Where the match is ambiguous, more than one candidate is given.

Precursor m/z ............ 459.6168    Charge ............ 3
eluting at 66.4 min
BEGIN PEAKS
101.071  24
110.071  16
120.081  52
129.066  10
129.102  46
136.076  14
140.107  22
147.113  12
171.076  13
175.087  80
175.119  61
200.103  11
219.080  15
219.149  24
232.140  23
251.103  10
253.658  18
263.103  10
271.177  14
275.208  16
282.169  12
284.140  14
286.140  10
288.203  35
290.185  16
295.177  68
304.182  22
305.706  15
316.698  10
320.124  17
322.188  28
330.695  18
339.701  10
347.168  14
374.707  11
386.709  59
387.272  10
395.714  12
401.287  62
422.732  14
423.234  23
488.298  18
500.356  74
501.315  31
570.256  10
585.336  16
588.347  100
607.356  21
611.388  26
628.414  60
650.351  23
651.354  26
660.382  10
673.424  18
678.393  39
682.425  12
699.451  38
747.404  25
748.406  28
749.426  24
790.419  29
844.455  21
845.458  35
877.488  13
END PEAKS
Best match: HK(+56.03)K(+56.03)TAAQVLIR - 90%
Modified residues: propionylation on K2 and propionylation on K3
Theoretical neutral mass: 1375.8300 Da
Error: -1.0 ppm
Intensity explained: 43%
Cleavages seen: 9 of 10
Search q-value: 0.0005
Protein: Aldo-keto reductase family 1 member B10 (AKR1B10, O60218)
Species: Homo sapiens
Annotation: 101.071: imm(Q) | 110.071: imm(H) | 175.119: y(1) | 200.103: internal-AQ | 253.658: b(3)^2 | 271.177: y(2)-NH3 | 288.203: y(2) | 295.177: b(4)-H2O^2 | 304.182: b(4)^2 | 322.188: b(2) | 330.695: b(5)-H2O^2 | 339.701: b(5)^2 | 401.287: y(3) | 488.298: b(3)-H2O | 500.356: y(4) | 607.356: b(4) | 611.388: y(5)-NH3 | 628.414: y(5) | 660.382: b(5)-H2O | 678.393: b(5) | 682.425: y(6)-NH3 | 699.451: y(6) | 749.426: b(6) | 877.488: b(7)

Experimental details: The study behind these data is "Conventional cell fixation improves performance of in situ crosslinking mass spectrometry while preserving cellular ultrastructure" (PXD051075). Species in the dataset: Escherichia coli and Homo sapiens. Live, formaldehyde-fixed or fixed+permeabilized A549 cells labeled with 1 mM NHS ester for 30 min, Tris-quenched, formaldehyde reversed by boiling, SP3 cleanup, trypsin digest, C18 ZipTip; nanoLC C18 50 cm, Orbitrap Eclipse DDA stepped HCD. Conditions of this sample: strain: A549; material: cells; treatment: 4% formaldehyde fixation; dose: 1 mM labeling reagent; time: 30 min labeling; medium: Ham's F-12K with 10% FBS. The sample was digested using trypsin. Run on Orbitrap Eclipse, fragmented with HCD.